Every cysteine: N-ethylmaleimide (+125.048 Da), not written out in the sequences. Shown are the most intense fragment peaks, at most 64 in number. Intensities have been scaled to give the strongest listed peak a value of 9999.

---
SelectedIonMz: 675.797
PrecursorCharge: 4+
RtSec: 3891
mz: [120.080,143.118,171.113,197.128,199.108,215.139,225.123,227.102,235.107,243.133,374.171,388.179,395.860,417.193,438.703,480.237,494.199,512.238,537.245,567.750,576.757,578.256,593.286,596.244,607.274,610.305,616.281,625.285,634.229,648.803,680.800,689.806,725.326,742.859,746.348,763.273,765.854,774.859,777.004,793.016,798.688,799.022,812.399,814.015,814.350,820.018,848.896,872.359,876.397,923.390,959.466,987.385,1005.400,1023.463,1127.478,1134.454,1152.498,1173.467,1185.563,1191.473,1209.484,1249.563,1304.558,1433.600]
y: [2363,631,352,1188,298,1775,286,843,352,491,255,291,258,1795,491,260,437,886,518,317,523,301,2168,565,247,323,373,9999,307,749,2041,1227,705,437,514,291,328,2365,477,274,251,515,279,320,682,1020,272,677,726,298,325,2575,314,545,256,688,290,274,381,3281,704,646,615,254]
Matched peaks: y4 at 537.245, y6 2+ at 388.179, y7 at 876.397, y7 2+ at 438.703, y8 at 1023.463, y8 2+ at 512.238, y9 2+ at 576.757, y10 at 1249.563, y10 2+ at 625.285, y10 3+ at 417.193, y11 2+ at 689.806, y12 2+ at 746.348, y13 2+ at 774.859, y19 3+ at 777.004, y20 3+ at 820.018, b2 at 243.133, b8 at 1005.400, b10 at 1209.484, y5-CH4SO at 610.305, y7-CH4SO at 812.399, y8-CH4SO at 959.466, y8-CH4SO 2+ at 480.237, y9-H2O 2+ at 567.750, y10-CH4SO at 1185.563, y10-CH4SO 2+ at 593.286, y10-H2O 2+ at 616.281, y11-H2O 2+ at 680.800, y13-CH4SO 2+ at 742.859, y13-H2O 2+ at 765.854, b2-H2O at 225.123, b5-H2O at 578.256, b6-H2O at 725.326, b7-H2O at 872.359, b8-H2O at 987.385, b8-H2O 2+ at 494.199, b9-H2O at 1134.454, b10-H2O at 1191.473, b10-H2O 2+ at 596.244, b11-H2O at 1304.558, b12-H2O at 1433.600, a2 at 215.139, int. GL-CO at 143.118, int. GL at 171.113, int. EP-CO at 199.108, int. EP at 227.102, int. PEF at 374.171, Imm-F at 120.080
Possible peptides:
* EIESHFM(+15.99)DFGLEPEFTTHNTM(+15.99)R, probability 99%
Modifications: oxidation on M7 and oxidation on M21; Molecular formula: C117H170N30O40S2; Matched intensity: 87%; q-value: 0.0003; Neutral mass: 2699.159 Da

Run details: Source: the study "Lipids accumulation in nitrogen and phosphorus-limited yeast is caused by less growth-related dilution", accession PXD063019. Species listed for the study: Yarrowia lipolytica and Rhodotorula toruloides. Proteins were digested with trypsin. The data were collected using HCD fragmentation.